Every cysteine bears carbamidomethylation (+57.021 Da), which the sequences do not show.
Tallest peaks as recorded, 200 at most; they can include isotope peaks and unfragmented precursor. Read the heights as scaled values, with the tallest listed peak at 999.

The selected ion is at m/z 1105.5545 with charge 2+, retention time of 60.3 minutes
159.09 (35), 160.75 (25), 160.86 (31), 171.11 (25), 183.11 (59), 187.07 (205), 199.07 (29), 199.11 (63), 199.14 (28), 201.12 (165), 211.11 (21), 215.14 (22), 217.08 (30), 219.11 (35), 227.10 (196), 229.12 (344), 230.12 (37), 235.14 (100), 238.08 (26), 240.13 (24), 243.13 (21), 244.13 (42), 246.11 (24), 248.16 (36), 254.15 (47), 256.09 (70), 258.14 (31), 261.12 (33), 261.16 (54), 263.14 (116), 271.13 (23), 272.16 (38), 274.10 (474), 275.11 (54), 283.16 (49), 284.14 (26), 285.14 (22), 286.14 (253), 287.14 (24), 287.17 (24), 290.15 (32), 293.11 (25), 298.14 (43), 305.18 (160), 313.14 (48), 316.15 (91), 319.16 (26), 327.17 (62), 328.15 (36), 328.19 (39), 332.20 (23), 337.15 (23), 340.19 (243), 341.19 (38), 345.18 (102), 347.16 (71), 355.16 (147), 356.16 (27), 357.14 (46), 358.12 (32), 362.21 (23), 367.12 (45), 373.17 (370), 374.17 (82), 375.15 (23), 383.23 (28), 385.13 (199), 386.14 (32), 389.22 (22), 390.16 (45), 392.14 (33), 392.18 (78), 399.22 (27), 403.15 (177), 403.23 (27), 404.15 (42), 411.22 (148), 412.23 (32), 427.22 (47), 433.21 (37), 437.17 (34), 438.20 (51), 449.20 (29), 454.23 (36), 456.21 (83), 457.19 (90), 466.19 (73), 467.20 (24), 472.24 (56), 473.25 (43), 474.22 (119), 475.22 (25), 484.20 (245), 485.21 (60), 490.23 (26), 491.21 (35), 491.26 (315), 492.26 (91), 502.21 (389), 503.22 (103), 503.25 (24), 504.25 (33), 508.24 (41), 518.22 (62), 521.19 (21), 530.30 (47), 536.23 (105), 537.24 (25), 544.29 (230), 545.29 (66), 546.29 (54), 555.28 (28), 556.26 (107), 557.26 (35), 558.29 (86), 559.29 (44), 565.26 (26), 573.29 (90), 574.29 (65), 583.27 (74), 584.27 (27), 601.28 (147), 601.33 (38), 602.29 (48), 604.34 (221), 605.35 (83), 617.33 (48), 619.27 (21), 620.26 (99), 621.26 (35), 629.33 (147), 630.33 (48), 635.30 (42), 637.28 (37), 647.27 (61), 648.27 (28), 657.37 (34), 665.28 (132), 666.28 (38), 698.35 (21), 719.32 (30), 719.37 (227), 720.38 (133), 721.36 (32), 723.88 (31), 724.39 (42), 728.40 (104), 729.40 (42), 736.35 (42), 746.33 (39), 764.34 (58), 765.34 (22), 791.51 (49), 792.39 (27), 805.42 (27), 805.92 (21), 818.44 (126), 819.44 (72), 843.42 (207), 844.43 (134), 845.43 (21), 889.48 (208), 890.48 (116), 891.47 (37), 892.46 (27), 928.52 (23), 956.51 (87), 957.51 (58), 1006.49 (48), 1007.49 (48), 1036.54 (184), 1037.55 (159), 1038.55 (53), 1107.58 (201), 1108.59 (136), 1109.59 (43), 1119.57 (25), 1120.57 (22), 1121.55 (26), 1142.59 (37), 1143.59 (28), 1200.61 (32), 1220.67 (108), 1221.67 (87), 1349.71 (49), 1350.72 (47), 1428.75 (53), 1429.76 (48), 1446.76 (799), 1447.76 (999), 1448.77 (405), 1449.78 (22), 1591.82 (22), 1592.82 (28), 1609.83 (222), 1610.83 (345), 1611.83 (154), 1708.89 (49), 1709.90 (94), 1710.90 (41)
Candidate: VESGEVYPELAFAVDIWGTK
Confidence in the match: high, 99%
Mods: none
Formula: C103H152N22O32
Calculated mass: 2209.0943 Da
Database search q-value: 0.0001
Precursor neutral mass: 2209.094 Da
Order not fixed by the main ion series: V1-E2, T19-K20
Peak annotations: [(159.09, "immonium W"), (187.07, "int GE"), (199.07, "int ES-H2O"), (199.11, "int PE-CO"), (201.12, "a2+"), (211.11, "b2-H2O+"), (215.14, "int EL-CO"), (217.08, "int ES"), (219.11, "int AF"), (227.10, "int PE"), (229.12, "b2+"), (230.12, "b2+ M+1"), (235.14, "int VY-CO"), (243.13, "int EL"), (248.16, "y2+"), (256.09, "int ESG-H2O"), (261.12, "int YP"), (263.14, "int VY"), (274.10, "int ESG"), (275.11, "int ESG M+1"), (286.14, "int GEV"), (287.14, "int GEV M+1"), (287.17, "y3-H2O+"), (290.15, "int AFA"), (298.14, "b3-H2O+"), (305.18, "y3+"), (316.15, "b3+"), (328.19, "int VDI"), (332.20, "int LAF"), (340.19, "int PEL"), (341.19, "int PEL M+1"), (345.18, "a4+"), (355.16, "b4-H2O+"), (356.16, "b4-H2O+ M+1"), (373.17, "b4+"), (374.17, "int EVY-H2O"), (389.22, "int AFAV"), (390.16, "int YPE"), (392.18, "int EVY"), (399.22, "int AVDI"), (403.15, "int ESGE"), (403.23, "int LAFA"), (404.15, "int ESGE M+1"), (411.22, "int PELA"), (412.23, "int PELA M+1"), (433.21, "int FAVD"), (449.20, "int GEVY"), (474.22, "a5+"), (475.22, "a5+ M+1"), (484.20, "b5-H2O+"), (485.21, "b5-H2O+ M+1"), (491.26, "y4+"), (492.26, "y4+ M+1"), (502.21, "b5+"), (503.22, "b5+ M+1"), (503.25, "int YPEL"), (558.29, "int PELAF"), (559.29, "int PELAF M+1"), (573.29, "a6+"), (574.29, "a6+ M+1"), (583.27, "b6-H2O+"), (584.27, "b6-H2O+ M+1"), (601.28, "b6+"), (602.29, "b6+ M+1"), (604.34, "y5+"), (605.35, "y5+ M+1"), (629.33, "int PELAFA"), (630.33, "int PELAFA M+1"), (719.37, "y6+"), (720.38, "y6+ M+1"), (723.88, "y13++"), (724.39, "y13++ M+1"), (736.35, "a7+"), (746.33, "b7-H2O+"), (764.34, "b7+"), (765.34, "b7+ M+1"), (805.42, "y14++"), (805.92, "y14++ M+1"), (818.44, "y7+"), (819.44, "y7+ M+1"), (889.48, "y8+"), (890.48, "y8+ M+1"), (1036.54, "y9+"), (1037.55, "y9+ M+1"), (1038.55, "y9+ M+2"), (1107.58, "y10+"), (1108.59, "y10+ M+1"), (1109.59, "y10+ M+2"), (1220.67, "y11+"), (1221.67, "y11+ M+1"), (1349.71, "y12+"), (1350.72, "y12+ M+1"), (1428.75, "y13-H2O+"), (1429.76, "y13-H2O+ M+1"), (1446.76, "y13+"), (1447.76, "y13+ M+1"), (1448.77, "y13+ M+2"), (1449.78, "y13+ M+3"), (1591.82, "y14-H2O+"), (1592.82, "y14-H2O+ M+1"), (1609.83, "y14+"), (1610.83, "y14+ M+1"), (1611.83, "y14+ M+2"), (1708.89, "y15+"), (1709.90, "y15+ M+1"), (1710.90, "y15+ M+2")]
Another precursor seems to contribute: GLTLCDATSAVFAMDIPWNK, charge 2, m/z 1105.54; its peaks: b2+ 171.11, y2+ 261.16, b3+ 272.16, y4+ 544.29, y5+ 657.37, y9+ 1121.55

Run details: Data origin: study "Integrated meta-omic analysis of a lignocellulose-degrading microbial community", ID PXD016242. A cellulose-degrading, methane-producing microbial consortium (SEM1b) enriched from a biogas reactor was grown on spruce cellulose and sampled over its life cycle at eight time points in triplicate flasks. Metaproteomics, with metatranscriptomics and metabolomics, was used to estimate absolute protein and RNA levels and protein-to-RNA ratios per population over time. Sample conditions: organism: SEM1b microbial consortium (Ruminiclostridium thermocellum, Coprothermobacter proteolyticus, Methanothermobacter thermautotrophicus and others); material: cells from culture; medium: spruce cellulose medium; time: 13 h. Protease for the digest: trypsin. Instrument = Q Exactive; fragmentation = HCD.